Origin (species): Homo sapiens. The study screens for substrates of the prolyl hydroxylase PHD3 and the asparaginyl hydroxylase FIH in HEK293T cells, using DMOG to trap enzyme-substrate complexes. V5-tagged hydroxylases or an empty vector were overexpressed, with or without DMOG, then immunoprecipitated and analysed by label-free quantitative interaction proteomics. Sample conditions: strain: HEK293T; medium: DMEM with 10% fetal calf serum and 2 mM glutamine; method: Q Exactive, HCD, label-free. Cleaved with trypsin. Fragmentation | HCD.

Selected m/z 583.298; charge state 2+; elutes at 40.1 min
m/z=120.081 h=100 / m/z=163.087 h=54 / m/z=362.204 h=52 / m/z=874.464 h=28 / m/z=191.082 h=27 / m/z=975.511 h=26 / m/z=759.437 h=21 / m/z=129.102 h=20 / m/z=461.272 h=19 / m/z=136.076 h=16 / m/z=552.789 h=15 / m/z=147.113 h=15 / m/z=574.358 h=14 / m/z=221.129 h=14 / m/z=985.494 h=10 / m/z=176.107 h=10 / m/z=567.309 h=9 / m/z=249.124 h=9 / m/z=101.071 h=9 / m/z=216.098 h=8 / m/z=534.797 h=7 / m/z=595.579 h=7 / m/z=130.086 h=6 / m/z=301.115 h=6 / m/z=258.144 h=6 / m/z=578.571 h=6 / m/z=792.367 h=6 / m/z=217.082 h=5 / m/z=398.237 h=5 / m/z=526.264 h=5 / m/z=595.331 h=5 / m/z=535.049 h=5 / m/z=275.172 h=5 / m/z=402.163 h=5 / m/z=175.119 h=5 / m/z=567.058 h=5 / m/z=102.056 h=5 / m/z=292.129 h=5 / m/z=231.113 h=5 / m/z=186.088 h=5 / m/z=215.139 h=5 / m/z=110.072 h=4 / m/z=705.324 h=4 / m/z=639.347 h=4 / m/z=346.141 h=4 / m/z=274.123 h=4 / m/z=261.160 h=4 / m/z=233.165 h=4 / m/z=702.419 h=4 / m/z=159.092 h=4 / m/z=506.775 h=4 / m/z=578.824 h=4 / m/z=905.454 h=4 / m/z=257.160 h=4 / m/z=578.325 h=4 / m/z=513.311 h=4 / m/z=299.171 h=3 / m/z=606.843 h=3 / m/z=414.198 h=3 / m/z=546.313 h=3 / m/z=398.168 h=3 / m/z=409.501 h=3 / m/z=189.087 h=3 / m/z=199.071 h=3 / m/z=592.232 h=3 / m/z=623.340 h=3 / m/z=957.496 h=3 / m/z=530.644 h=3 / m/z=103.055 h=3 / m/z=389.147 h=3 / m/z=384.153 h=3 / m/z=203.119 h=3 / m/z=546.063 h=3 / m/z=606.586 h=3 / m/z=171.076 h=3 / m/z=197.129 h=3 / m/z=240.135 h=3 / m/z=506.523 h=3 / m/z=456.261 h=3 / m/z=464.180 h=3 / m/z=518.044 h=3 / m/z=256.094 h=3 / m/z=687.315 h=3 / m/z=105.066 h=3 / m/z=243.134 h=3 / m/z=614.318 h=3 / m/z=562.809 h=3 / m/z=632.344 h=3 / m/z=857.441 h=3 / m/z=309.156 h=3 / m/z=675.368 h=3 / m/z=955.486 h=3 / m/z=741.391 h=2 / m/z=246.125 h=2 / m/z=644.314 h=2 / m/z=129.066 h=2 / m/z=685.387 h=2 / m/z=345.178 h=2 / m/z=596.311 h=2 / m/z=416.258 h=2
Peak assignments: 147.113 (y1 +K) | 275.172 (y2 +Q) | 362.204 (y3 +S) | 461.272 (y4 +V) | 574.358 (y5 +L) | 702.419 (y6 +Q) | 759.437 (y7 +G) | 874.464 (y8 +D) | 975.511 (y9 +T) | 191.082 (b1 +[Carbamyl]-F) | 292.129 (b2 +T) | 464.180 (b4 +DG) | 592.232 (b5 +Q) | 705.324 (b6 +L) | 129.102 (y1-H2O) | 130.086 (y1-NH3) | 257.160 (y2-H2O) | 258.144 (y2-NH3) | 345.178 (y3-NH3) | 685.387 (y6-NH3) | 857.441 (y8-NH3) | 957.496 (y9-H2O) | 389.147 (b3-H2O) | 687.315 (b6-H2O) | 163.087 (a1) | 186.088 (int GQ) | 189.087 (int TD-CO) | 199.071 (int TD-H2O) | 216.098 (int SQ) | 217.082 (int TD) | 299.171 (int GQL) | 301.115 (int DGQ) | 402.163 (int TDGQ) | 414.198 (int DGQL) | 101.071 (immonium Q) | 120.081 (immonium F)
Peptide matches:
1. [Carbamyl]-FTDGQLVSQK (almost certain)
Share of listed intensity explained: 62%
Protein match: Egl nine homolog 1 (EGLN1, Q9GZT9)
Location: 235-244
Organism: Homo sapiens
Order not shown by the fragments: none